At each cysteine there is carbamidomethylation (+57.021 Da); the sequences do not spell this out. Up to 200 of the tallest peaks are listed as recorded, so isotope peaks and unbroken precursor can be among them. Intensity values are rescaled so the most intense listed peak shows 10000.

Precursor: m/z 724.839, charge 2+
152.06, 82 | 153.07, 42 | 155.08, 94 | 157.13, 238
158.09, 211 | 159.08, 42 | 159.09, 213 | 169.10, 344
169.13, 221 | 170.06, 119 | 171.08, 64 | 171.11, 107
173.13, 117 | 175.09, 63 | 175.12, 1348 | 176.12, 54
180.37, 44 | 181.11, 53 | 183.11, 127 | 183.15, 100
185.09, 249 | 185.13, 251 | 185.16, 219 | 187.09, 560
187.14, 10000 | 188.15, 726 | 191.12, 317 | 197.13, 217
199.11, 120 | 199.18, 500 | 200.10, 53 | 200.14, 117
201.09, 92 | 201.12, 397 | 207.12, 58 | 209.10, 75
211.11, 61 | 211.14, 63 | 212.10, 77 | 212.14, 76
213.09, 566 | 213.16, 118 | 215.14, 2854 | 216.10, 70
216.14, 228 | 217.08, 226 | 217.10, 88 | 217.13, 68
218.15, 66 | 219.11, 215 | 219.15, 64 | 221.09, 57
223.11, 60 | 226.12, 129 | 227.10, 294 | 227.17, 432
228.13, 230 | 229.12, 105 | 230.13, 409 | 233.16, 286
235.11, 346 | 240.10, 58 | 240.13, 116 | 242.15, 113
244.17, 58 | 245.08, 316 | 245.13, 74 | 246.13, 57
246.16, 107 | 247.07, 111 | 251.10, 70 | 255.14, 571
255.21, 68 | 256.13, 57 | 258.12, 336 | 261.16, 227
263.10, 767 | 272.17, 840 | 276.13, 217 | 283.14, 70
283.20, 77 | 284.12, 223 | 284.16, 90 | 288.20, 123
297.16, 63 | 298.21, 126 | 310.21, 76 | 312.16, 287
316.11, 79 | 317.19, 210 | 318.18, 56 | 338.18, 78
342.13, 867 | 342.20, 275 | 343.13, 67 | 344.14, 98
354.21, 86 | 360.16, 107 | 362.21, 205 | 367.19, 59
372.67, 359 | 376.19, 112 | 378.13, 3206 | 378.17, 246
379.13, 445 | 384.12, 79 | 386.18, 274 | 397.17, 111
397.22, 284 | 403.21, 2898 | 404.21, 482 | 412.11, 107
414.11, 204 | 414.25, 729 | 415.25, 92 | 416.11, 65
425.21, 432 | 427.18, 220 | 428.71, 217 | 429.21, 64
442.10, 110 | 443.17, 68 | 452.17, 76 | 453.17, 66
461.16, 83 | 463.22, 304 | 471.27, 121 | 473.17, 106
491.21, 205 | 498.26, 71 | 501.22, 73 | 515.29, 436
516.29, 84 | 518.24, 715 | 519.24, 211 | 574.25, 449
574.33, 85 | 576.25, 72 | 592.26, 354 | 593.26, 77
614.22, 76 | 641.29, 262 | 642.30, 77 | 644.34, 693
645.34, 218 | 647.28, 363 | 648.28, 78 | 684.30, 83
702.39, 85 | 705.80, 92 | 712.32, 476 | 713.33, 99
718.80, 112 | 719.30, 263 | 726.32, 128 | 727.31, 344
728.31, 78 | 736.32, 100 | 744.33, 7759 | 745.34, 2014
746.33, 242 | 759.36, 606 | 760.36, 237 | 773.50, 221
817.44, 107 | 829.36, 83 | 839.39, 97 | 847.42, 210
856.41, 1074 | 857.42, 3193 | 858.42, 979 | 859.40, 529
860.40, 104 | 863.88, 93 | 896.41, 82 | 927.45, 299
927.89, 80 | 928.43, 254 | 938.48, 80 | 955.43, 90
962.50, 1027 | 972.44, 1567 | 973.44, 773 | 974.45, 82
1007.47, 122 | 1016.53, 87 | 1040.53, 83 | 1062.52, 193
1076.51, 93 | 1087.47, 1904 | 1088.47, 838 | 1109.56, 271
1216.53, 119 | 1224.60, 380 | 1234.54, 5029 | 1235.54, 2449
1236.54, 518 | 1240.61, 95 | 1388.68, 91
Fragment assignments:
158.09  y1-NH3
175.12  y1
176.12  y1 isotope
183.15  int. LP-CO
187.14  a2
188.15  a2 isotope
197.13  b2-H2O
199.11  int. PE-CO
201.12  int. DL-CO
211.14  int. LP
215.14  b2
216.14  b2 isotope
217.08  int. ED-CO
227.10  int. PE
229.12  int. DL
233.16  int. IF-CO
235.11  int. FD-CO
245.08  int. ED
247.07  int. DM
255.14  y2-NH3
261.16  int. IF
263.10  int. FD
272.17  y2
342.13  int. PED
343.13  int. PED isotope
344.14  int. DDL
362.21  b3
372.67  y6++
376.19  int. IFD
378.13  int. FDD
379.13  int. FDD isotope
386.18  y3-NH3
403.21  y3
404.21  y3 isotope
473.17  int. PEDM
491.21  int. IFDD
518.24  y4
519.24  y4 isotope
574.25  b5-H2O
592.26  b5
593.26  b5 isotope
647.28  y5
648.28  y5 isotope
727.31  y6-NH3
744.33  y6
745.34  y6 isotope
746.33  y6 2nd isotope
857.42  y7
858.42  y7 isotope
972.44  y8
973.44  y8 isotope
974.45  y8 2nd isotope
1087.47  y9
1088.47  y9 isotope
1216.53  y10-H2O
1234.54  y10
1235.54  y10 isotope
1236.54  y10 2nd isotope
Top candidate: TIFDDLPEDMPR
Estimated confidence: 0.99
Calculated mass: 1447.6653 Da | Matched intensity: 71% | Cleavages seen: 10 of 11 | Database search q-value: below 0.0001 | Observed mass: 1447.663 Da

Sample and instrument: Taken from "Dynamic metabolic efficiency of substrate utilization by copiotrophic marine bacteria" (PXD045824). Species listed for the study: Alteromonas macleodii and Ruegeria pomeroyi DSS-3. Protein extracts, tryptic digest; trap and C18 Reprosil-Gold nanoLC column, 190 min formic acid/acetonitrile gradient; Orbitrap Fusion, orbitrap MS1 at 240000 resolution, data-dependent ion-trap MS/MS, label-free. Experimental condition: strain: DSS-3; material: cells; medium: acetate. Proteolytic enzyme: trypsin. Instrument used: Orbitrap Fusion.